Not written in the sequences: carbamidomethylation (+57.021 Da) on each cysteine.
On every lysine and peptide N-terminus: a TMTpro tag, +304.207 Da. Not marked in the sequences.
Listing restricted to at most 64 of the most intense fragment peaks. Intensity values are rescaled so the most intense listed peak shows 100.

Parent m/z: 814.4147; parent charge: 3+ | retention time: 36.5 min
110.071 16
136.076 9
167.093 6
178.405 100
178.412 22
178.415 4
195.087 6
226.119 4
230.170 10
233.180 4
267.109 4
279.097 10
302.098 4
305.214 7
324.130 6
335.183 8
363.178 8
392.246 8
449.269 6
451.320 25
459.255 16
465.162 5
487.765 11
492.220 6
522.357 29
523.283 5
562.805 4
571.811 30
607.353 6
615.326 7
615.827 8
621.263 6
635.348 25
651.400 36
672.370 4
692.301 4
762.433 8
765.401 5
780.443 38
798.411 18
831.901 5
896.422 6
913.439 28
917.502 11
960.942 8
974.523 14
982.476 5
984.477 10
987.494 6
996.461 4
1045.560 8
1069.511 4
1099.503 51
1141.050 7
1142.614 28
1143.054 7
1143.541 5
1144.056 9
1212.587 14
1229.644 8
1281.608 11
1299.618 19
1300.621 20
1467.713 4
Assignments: 451.320 -> y1 +K; 522.357 -> y2 +A; 651.400 -> y3 +E; 780.443 -> y4 +E; 917.502 -> y5 +H; 459.255 -> y5^2; 974.523 -> y6 +G; 487.765 -> y6^2; 1045.560 -> y7 +A; 523.283 -> y7^2; 1142.614 -> y8 +P; 571.811 -> y8^2; 1229.644 -> y9 +S; 615.326 -> y9^2; 392.246 -> b1 +S; 449.269 -> b2 +G; 635.348 -> b3 +W; 798.411 -> b4 +Y; 913.439 -> b5 +D; 984.477 -> b6 +A; 1099.503 -> b7 +D; 1212.587 -> b8 +L; 1299.618 -> b9 +S; 1467.713 -> b11 +PA; 762.433 -> y4-H2O; 562.805 -> y8-H2O^2; 1281.608 -> b9-H2O; 607.353 -> a3; 167.093 -> int. GH-CO; 195.087 -> int. GH; 226.119 -> int. PAG; 267.109 -> int. HE; 279.097 -> int. YD; 302.098 -> int. DAD; 324.130 -> int. GHE; 363.178 -> int. PAGH; 465.162 -> int. YDAD; 492.220 -> int. PAGHE; 621.263 -> int. PAGHEE; 110.071 -> immonium H; 136.076 -> immonium Y; 305.214 -> tag ion; 615.827 -> y9^2 M+1; 1300.621 -> b9 M+1
Interpretation: SGWYDADLSPAGHEEAK (prob. 99%)
Error: +2.7 ppm; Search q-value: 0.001; Species: Homo sapiens; Order taken from the database: none

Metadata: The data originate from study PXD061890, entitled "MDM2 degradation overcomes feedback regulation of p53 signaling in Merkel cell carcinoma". Species sampled: Homo sapiens. Digestion of the proteins employed trypsin. Acquisition details: instrument Orbitrap Fusion Lumos, fragmentation HCD.